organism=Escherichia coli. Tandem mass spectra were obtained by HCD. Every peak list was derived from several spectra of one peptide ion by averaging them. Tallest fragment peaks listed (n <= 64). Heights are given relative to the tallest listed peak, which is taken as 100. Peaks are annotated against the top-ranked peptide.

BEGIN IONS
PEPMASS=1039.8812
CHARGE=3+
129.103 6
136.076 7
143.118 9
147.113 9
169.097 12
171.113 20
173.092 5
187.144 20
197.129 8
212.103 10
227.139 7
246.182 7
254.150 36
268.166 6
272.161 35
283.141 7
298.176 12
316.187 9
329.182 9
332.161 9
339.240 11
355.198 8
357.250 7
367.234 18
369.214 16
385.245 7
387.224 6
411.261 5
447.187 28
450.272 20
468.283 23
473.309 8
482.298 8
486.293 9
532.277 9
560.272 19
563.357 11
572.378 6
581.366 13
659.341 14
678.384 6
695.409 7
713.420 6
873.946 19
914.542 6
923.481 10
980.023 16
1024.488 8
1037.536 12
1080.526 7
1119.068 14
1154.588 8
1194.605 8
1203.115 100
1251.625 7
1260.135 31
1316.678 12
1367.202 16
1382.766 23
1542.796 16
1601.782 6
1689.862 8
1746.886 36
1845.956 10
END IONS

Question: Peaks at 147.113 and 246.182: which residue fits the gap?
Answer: The separation is 99.069, consistent with valine (V) at residue mass 99.068.

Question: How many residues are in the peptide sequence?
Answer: Its length is 28 residues.

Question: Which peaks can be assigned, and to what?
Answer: y1 (147.11), y2 (246.18), y4 (473.31), y5 (572.38), y8 (914.54), y12 (1382.77), y13 (1542.80), y14 (1689.86), y15 (1746.89), y15++ (873.95), y16 (1845.96), y16++ (923.48), y17++ (980.02), y18++ (1037.54), y19++ (1119.07), y20++ (1154.59), y21++ (1203.12), y22++ (1260.14), y23++ (1316.68), y24++ (1367.20), b2 (171.11), b3 (272.16), b4 (385.25), b5 (486.29), b7 (713.42), y1-H2O (129.10), y21-NH3++ (1194.61), y22-NH3++ (1251.63), b3-H2O (254.15), b4-H2O (367.23), b5-H2O (468.28), b6-H2O (581.37), b7-H2O (695.41), a2 (143.12), a4 (357.25), PA internal (169.10), AT internal (173.09), NP internal (212.10), NPA internal (283.14), TIT-H2O internal (298.18), TIT internal (316.19), TLN internal (329.18), PAY internal (332.16), ATIT internal (387.22), PAYD internal (447.19), PAYDL internal (560.27), PAYDLV internal (659.34), immonium Y (136.08)

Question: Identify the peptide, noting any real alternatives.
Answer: VATITLNPAYDLVGFC[Carbamidomethyl]PEIERGEVNLVK [0.99]

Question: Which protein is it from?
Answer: 1-phosphofructokinase (fruK, P0AEW9), residues 5 to 32.